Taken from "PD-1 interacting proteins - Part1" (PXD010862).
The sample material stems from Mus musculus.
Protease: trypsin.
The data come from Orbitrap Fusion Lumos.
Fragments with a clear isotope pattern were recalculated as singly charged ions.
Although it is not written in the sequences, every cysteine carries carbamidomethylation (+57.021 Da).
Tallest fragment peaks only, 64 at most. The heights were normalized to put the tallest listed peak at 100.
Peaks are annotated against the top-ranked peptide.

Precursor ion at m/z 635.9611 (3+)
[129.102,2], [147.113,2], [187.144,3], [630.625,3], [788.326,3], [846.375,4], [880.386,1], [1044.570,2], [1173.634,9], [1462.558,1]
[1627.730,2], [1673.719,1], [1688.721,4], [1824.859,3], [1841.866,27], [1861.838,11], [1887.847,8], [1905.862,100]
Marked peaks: 147.113 y1 | 846.375 y13(2+) | 1462.558 b11 | 788.326 b12(2+) | 1688.721 b13 | 880.386 b14(2+) | 129.102 y1-H2O | 1627.730 y13-CH4SO | 1673.719 y13-H2O | 187.144 a2 | 1905.862 precursor
Suggested sequence: TLNDM[Oxidation]RQEYEQLIAK + a calcium ion in place of two protons (+37.947 Da) (site open) (40%)
Neutral mass: 1904.861 Da